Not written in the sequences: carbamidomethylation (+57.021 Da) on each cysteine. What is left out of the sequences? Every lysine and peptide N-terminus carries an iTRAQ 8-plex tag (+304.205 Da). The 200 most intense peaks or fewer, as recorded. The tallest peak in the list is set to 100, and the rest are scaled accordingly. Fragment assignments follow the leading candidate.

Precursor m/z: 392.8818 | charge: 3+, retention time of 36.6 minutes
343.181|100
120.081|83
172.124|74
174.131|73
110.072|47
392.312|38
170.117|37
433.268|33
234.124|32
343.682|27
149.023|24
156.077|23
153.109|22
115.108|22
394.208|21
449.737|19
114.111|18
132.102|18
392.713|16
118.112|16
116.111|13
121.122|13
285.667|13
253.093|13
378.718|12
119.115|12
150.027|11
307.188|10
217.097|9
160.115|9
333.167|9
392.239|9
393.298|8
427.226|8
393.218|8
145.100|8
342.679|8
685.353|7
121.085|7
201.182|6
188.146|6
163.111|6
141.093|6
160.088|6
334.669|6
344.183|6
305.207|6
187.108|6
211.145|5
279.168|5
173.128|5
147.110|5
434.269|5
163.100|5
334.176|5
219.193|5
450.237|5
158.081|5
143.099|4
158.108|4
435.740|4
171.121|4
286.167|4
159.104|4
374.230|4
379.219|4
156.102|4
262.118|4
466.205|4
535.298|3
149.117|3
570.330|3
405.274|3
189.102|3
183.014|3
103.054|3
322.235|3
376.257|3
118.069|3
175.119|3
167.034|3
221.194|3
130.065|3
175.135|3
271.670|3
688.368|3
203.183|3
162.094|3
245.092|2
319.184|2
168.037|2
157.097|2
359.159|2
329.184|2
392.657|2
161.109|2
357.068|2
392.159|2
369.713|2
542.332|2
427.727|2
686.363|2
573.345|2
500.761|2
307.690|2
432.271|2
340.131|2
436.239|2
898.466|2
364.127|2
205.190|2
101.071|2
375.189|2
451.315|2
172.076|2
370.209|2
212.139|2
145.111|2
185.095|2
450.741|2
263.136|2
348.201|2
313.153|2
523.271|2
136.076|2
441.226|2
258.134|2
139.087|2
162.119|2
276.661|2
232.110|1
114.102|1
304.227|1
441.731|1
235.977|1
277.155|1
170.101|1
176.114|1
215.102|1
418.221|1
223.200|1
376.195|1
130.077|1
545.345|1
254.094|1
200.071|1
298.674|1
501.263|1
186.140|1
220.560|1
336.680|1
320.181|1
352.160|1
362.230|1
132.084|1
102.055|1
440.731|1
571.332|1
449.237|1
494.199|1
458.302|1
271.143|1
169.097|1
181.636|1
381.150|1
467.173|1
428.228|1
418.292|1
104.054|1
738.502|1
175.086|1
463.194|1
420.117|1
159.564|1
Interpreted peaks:
- 132.102: y1
- 279.168: y2
- 433.268: b1
- 570.330: b2
- 285.667: b2^2+
- 685.353: b3
- 343.181: b3^2+
- 898.466: b5
- 449.737: b5^2+
- 523.271: b6^2+
- 276.661: b2-H2O^2+
- 277.155: b2-NH3^2+
- 334.176: b3-H2O^2+
- 334.669: b3-NH3^2+
- 440.731: b5-H2O^2+
- 441.226: b5-NH3^2+
- 405.274: a1
- 542.332: a2
- 352.160: int(HDV)
- 466.205: int(HDVN)
- 101.071: imm Q
- 110.072: imm H
- 114.102: reporter
- 114.111: reporter
- 115.108: reporter
- 116.111: reporter
- 118.112: reporter
- 119.115: reporter
- 121.122: reporter
- 286.167: b2^2+ isotope
- 343.682: b3^2+ isotope
- 344.183: b3^2+ 2nd isotope
- 434.269: b1 isotope
- 441.731: b5-NH3^2+ isotope
- 450.237: b5^2+ isotope
- 450.741: b5^2+ 2nd isotope
- 571.332: b2 isotope
Peptide matches:
#1 QHDVNFL - 75%

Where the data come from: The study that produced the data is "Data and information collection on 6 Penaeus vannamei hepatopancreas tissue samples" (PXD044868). Biological source: Penaeus vannamei. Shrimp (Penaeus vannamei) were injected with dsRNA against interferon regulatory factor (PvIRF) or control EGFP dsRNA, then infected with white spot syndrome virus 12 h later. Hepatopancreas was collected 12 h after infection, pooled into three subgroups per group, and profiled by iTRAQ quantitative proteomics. Sample details: material: hepatopancreas; treatment: white spot syndrome virus infection; time: 12 h post infection. Enzymatic digestion was performed using trypsin. Tandem mass spectra were obtained on Q Exactive HF.